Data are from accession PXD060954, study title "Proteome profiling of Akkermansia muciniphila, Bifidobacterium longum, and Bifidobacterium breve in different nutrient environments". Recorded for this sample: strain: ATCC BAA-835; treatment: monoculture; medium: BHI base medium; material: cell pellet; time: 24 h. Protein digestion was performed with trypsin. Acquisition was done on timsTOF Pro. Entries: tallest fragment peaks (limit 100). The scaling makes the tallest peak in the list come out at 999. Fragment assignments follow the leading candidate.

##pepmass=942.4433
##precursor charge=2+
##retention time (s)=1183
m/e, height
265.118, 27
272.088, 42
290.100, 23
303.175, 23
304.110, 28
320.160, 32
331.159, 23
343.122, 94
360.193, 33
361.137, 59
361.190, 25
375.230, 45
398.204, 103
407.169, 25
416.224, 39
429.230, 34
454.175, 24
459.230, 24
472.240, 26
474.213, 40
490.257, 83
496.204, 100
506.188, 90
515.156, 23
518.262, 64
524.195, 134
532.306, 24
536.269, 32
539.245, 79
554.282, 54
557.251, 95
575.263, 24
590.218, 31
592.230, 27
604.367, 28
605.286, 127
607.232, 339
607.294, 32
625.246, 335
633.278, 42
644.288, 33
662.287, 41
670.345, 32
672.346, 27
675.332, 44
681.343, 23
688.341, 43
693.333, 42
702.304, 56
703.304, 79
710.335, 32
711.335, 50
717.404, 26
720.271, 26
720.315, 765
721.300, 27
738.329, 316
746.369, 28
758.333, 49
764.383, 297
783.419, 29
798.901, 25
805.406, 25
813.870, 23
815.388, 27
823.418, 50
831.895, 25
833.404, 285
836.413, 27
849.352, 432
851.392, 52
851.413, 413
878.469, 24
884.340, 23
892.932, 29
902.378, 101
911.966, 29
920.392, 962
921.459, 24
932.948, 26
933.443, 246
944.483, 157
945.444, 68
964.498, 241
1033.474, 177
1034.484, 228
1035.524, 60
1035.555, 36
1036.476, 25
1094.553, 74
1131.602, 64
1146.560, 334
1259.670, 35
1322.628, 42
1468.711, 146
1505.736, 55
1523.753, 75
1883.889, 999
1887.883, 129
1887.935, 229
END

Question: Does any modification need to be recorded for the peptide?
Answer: None to report.

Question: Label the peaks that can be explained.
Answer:
mz,ion
375.230,y3
490.257,y4
605.286,y5
720.315,y6
849.352,y7
920.392,y8
1033.474,y9
1146.560,y10
1523.753,y13
290.100,b3
361.137,b4
524.195,b5
625.246,b6
738.329,b7
851.413,b8
964.498,b9
1035.524,b10
702.304,y6-H2O
902.378,y8-H2O
672.346,y12-NH3²⁺
1505.736,y13-H2O
272.088,b3-H2O
343.122,b4-H2O
506.188,b5-H2O
607.232,b6-H2O
833.404,b8-H2O
496.204,a5
710.335,a7
823.418,a8
933.443,p-H2O²⁺
1883.889,p
265.118,internal YT
1034.484,y9 isotope

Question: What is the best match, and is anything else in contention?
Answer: SDSAYTILIAEDDDSIR
Confidence: almost certain, 99%